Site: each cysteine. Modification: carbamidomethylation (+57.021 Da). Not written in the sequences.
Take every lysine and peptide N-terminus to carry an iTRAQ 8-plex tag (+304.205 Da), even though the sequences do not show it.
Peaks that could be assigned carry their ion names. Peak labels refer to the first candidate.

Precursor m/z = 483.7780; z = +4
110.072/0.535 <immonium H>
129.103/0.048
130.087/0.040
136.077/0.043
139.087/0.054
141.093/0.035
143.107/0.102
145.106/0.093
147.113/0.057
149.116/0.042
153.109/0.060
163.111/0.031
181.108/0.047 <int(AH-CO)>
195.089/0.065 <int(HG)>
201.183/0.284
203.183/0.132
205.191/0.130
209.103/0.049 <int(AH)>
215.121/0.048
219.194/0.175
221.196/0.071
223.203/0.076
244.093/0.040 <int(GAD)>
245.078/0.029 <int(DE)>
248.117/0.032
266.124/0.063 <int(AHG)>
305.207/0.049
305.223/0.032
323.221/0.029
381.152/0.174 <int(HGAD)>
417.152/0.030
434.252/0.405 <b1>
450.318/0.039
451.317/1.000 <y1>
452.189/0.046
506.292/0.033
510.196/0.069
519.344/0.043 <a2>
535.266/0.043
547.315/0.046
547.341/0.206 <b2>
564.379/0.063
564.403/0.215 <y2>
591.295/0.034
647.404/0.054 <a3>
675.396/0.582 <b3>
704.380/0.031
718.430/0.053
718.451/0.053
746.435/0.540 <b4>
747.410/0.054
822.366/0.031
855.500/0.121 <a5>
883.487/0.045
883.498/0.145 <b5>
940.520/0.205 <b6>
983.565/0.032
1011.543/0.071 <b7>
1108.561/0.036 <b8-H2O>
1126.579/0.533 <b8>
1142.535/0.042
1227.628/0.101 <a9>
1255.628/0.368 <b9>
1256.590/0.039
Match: ELQAHGADELLK
Posterior probability: 99%
Other possibilities: none found
Modifications: only the fixed ones
Formula: C71[13C]14H142N22[15N]2O26
Precursor mass error: -5.6 ppm
Matched intensity: 70%
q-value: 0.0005
Measured neutral mass: 1931.083 Da
Residues whose order the peaks leave open: none

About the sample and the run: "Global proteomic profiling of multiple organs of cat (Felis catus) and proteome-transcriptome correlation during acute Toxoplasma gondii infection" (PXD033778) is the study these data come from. The biological source of the sample is Felis catus. Peptides were generated by digestion with trypsin. Mass spectrometer used: TripleTOF 5600.